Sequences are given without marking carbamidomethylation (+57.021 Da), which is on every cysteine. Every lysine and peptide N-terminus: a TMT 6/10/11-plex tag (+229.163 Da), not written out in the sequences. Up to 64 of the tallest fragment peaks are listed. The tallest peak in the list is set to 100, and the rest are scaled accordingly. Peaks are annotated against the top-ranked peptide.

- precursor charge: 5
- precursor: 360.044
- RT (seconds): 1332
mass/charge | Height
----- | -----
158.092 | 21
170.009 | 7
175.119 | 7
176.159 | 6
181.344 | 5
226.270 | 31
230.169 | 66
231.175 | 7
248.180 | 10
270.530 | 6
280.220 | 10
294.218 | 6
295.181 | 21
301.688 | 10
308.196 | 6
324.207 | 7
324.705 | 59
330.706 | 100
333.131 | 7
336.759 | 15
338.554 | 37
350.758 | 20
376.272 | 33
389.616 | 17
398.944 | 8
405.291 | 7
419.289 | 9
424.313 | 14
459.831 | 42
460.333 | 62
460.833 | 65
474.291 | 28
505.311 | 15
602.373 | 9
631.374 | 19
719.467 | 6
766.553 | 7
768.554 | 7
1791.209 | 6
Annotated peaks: [(230.169, "intact tag"), (231.175, "intact tag+i"), (294.218, "b1²⁺"), (301.688, "y3²⁺"), (350.758, "b2²⁺"), (376.272, "y1"), (398.944, "b4³⁺"), (419.289, "b3²⁺"), (505.311, "y2"), (602.373, "y3")]
Shortlist: {"KIHKPEK": 0.90}
PTMs: only the fixed ones
Molecular formula: C72[13C]16H150N16[15N]4O18
Calculated monoisotopic mass: 1795.1855 Da
Explained intensity: 22%
Cleavages seen: 6 of 6
Species: Homo sapiens
Observed mass: 1795.184 Da
Stretches of unproven order: none

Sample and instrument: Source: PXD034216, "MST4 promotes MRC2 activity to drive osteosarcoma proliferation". The sample comes from Homo sapiens. Experimental condition: strain: SaOS-2; material: osteosarcoma cells; tmt mix: MST4 overexpression and empty vector control, three replicates each. The digestion used trypsin. Mass spectrometer: Orbitrap Fusion. Fragmentation method: HCD.